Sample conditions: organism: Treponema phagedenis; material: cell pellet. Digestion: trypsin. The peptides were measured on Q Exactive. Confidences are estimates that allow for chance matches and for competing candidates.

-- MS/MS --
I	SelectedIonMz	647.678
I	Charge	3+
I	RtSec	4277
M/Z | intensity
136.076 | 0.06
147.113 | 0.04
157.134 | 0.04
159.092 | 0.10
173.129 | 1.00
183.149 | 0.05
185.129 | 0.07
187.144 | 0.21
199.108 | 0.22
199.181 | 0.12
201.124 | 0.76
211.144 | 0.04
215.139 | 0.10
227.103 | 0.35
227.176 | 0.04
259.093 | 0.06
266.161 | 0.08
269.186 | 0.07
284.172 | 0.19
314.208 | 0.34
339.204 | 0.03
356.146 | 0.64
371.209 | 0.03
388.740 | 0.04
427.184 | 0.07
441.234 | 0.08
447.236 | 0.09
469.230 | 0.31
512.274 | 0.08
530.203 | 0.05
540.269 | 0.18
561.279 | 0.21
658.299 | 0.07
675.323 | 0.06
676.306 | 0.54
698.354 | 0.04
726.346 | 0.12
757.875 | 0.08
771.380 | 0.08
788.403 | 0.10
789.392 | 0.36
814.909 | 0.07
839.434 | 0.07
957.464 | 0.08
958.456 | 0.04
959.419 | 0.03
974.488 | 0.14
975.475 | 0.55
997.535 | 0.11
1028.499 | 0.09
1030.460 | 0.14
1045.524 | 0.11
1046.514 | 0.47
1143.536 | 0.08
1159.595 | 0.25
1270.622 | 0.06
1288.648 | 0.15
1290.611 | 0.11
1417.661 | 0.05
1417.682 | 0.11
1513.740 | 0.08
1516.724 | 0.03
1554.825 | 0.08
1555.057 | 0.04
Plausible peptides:
1. SLLLPEELAWLN[+0.9840]NYHK | 95%
Modifications: deamidation on N12
Calculated monoisotopic mass: 1940.0044 Da
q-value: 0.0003
Protein match: Aminopeptidase P family protein (FUT82_13130, A0A0B7GR24)
Location: 546-561
Precursor neutral mass: 1940.012 Da
Peak annotations: 136.076 -> imm. Y | 147.113 -> y1 | 157.134 -> int. LA-CO | 159.092 -> imm. W | 173.129 -> a2 | 183.149 -> int. LP-CO | 185.129 -> int. LA | 199.108 -> int. PE-CO | 199.181 -> int. LL-CO | 201.124 -> b2 | 211.144 -> int. LP | 227.103 -> int. PE | 227.176 -> int. LL | 259.093 -> int. EE | 266.161 -> y2-H2O | 284.172 -> y2 | 314.208 -> b3 | 356.146 -> int. PEE | 371.209 -> int. LAW | 447.236 -> y3 | 469.230 -> int. LPEE | 530.203 -> int. N[+0.9840]NYH | 540.269 -> int. PEELA | 561.279 -> y4 | 676.306 -> y5 | 726.346 -> int. PEELAW | 757.875 -> y12^2 | 789.392 -> y6 | 958.456 -> y7-NH3 | 975.475 -> y7 | 1046.514 -> y8 | 1159.595 -> y9 | 1270.622 -> y10-H2O | 1288.648 -> y10 | 1417.682 -> y11